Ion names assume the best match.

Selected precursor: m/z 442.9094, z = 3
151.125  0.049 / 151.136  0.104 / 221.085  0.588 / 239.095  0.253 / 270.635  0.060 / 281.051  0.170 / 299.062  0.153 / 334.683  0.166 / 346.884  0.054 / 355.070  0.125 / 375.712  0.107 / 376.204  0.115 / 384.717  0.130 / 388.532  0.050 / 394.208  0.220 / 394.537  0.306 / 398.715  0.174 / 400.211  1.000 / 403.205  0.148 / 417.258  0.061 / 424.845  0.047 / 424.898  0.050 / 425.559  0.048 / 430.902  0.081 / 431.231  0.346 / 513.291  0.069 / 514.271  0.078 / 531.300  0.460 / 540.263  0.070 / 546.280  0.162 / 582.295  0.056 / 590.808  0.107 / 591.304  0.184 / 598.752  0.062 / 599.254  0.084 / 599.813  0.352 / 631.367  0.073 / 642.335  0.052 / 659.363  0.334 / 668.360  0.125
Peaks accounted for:
417.258  y3
531.300  y4
668.360  y5
334.683  y5^2+
546.280  b4
659.363  b5
398.715  b6^2+
590.808  b9^2+
513.291  y4-18
514.271  y4-17
642.335  b5-17
582.295  b9-17^2+
631.367  a5
Possible sequences: {"QRFNIHNNRK": "confident"}
Mods: none
Elemental formula: C56H91N23O15
Precursor mass error: -0.1 ppm
Matched intensity: 28%
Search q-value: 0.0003
Protein: Zinc finger RNA-binding protein (ZFR, Q96KR1)
Location: 1040-1049

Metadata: Organism of origin: Homo sapiens. The sample: material: CD34-enriched hematopoietic progenitor cells from mobilized blood; clinical group: benign (no hematological malignancy); extract: HLA class I peptides (W6/32 immunoaffinity); method: nano-LC-MS/MS, Orbitrap Fusion Lumos, CID, positive. Note that the peptides were measured with no protease digestion. Precursors were fragmented using CID.